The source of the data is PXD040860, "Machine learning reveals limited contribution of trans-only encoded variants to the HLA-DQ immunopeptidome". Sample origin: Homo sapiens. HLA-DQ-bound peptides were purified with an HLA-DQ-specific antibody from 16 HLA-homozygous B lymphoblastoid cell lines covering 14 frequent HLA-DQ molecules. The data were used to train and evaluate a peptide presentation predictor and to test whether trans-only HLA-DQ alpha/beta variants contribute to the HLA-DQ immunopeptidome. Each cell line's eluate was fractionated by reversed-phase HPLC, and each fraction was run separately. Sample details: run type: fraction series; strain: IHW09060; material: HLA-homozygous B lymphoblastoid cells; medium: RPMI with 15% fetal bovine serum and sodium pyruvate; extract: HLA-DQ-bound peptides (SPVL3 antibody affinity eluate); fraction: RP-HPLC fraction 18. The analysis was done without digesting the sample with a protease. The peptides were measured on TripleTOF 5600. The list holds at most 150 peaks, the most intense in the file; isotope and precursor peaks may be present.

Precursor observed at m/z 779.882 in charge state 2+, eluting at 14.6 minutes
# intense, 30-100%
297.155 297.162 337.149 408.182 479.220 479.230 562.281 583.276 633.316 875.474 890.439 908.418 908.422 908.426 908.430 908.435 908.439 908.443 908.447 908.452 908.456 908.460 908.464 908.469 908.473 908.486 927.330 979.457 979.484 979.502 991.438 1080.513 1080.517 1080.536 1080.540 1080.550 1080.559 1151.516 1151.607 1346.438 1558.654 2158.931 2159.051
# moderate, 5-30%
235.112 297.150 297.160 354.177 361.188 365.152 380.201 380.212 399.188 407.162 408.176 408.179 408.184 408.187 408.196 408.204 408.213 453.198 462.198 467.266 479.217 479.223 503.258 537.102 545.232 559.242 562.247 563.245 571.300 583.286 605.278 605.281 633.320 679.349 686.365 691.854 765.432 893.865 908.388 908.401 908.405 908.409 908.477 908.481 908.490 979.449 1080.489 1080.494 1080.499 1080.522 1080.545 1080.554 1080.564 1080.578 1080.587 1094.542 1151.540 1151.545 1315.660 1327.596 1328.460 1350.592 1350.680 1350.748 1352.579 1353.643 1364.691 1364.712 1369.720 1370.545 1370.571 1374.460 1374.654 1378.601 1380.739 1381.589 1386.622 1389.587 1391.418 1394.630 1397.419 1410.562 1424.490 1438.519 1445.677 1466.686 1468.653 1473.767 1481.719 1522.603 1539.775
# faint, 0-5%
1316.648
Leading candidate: (-17.03)-QPAQATAPLDSGYEK
Estimated confidence: 90%
Modifications: cyclisation to pyroglutamate on the N-terminus | Share of listed intensity explained: 7% | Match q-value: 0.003 | Measured neutral mass: 1557.749 Da | Residues whose order the peaks leave open: Q1-Q4, P8-D10, S11-K15
Interpreted peaks:
- b4, 408.187
- b5-NH3, 462.198
- y4-NH3, 479.217
- b5, 479.223
- y5, 583.276
- y8-H2O, 890.439
- y8, 908.435
- y9, 979.484
- y10, 1080.522
- y11, 1151.545
- b14-H2O, 1394.630